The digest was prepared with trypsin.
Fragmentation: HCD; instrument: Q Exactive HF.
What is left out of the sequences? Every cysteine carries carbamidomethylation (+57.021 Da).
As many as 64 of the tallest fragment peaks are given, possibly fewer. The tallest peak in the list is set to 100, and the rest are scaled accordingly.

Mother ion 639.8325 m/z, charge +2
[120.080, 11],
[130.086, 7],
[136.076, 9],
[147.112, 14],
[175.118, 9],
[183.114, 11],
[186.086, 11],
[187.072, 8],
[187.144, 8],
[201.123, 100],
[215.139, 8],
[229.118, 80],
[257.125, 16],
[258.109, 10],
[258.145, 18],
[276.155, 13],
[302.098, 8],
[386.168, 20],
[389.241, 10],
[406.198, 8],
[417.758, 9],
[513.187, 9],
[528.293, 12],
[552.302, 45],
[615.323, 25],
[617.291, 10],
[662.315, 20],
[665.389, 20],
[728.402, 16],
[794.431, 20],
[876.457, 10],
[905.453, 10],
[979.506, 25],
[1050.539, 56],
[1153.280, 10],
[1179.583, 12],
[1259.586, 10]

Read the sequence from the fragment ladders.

The precursor at m/z 639.8325 with charge 2+ has a neutral mass of 1277.650 Da.

The y ions, taken from the C-terminus, build up from water plus a proton (19.018):
y1 147.112: +128.094 = K
y2 276.155: +129.043 = E
y3 389.241: +113.086 = L/I
y4 552.302: +163.061 = Y
y5 665.389: +113.087 = L/I
y6 794.431: +129.042 = E
y8 979.506: +185.075 = a gap (could be A + N, or G + Q, in either order)
y9 1050.539: +71.033 = A
y10 1179.583: +129.044 = E
Mass difference, last y ion to MH+: 99.07 = V

From these steps alone: VEA[185.075 Da]ELYLEK. Leu and Ile weigh the same, so both are written L.

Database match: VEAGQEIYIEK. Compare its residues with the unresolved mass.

Gap 185.075 -> GQ (185.080)
Whole peptide: calculated 1277.650 Da, measured 1277.650.

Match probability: 99%
Fragment assignments: [(147.112, "y1"), (276.155, "y2"), (389.241, "y3"), (552.302, "y4"), (665.389, "y5"), (794.431, "y6"), (979.506, "y8"), (1050.539, "y9"), (1179.583, "y10"), (229.118, "b2"), (130.086, "y1-NH3"), (258.145, "y2-H2O"), (905.453, "y7-NH3"), (201.123, "a2"), (186.086, "internal-GQ"), (257.125, "internal-AGQ"), (258.109, "internal-QE"), (386.168, "internal-EAGQ"), (406.198, "internal-EIY"), (136.076, "immonium Y")]